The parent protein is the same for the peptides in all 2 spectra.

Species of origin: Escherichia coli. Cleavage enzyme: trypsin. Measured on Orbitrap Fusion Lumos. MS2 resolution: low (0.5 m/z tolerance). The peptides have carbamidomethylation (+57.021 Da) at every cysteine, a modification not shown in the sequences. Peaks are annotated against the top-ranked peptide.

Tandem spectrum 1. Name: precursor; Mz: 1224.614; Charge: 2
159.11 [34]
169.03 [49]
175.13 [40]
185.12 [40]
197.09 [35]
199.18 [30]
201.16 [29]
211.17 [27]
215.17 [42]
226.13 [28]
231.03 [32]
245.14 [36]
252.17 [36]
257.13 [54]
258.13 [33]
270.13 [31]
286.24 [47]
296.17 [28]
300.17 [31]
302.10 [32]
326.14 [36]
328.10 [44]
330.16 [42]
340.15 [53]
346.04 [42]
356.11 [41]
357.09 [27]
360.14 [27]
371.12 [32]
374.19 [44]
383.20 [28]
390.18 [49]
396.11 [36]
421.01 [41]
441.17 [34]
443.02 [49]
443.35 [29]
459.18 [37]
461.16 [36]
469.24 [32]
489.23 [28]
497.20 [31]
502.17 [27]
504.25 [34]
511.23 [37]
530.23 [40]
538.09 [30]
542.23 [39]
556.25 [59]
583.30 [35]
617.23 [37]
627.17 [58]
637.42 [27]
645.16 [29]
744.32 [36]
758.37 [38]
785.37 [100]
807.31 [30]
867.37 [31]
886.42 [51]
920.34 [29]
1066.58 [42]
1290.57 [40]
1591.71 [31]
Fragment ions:
390.18  y3
504.25  y4
617.23  y5
785.37  y7
886.42  y8
1290.57  y12
1591.71  y14
215.17  b2
330.16  b3
459.18  b4
744.32  b7
197.09  b2-H2O
441.17  b4-H2O
542.23  b5-H2O
302.10  a3
159.11  immonium W
Peptide candidates:
#1 VDDETLALWDAPVHTPALNWGK, confident, 99%

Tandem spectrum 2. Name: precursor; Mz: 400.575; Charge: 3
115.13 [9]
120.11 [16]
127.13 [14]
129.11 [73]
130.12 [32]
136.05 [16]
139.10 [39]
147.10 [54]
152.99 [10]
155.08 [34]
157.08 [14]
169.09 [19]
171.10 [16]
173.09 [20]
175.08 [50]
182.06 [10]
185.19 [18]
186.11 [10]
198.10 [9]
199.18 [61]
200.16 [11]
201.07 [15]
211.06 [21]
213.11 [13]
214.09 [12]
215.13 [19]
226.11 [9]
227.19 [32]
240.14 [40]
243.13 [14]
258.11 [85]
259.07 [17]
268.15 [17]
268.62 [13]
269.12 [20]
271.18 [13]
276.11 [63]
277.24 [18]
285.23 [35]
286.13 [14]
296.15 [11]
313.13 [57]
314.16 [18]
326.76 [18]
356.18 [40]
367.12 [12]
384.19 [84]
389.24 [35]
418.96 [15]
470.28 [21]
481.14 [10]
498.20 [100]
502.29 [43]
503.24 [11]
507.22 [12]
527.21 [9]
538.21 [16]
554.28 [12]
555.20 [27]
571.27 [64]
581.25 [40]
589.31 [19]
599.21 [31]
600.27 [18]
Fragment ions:
147.10  y1
276.11  y2
389.24  y3
502.29  y4
313.13  b3
157.08  b3++
384.19  b4
498.20  b5
599.21  b6
527.21  b10++
296.15  b3-NH3
285.23  a3
129.11  a1 or y1-H2O
503.24  y4 M+1
Peptide candidates:
#1 RGVANTVLIEK, confident, 99%

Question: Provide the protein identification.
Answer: PEP-dependent dihydroxyacetone kinase, dihydroxyacetone-binding subunit DhaK (dhaK, P76015).

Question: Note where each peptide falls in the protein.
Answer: RGVANTVLIEK (148-158), VDDETLALWDAPVHTPALNWGK (335-356).

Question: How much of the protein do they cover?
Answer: Coverage = 33/356 residues = 9%.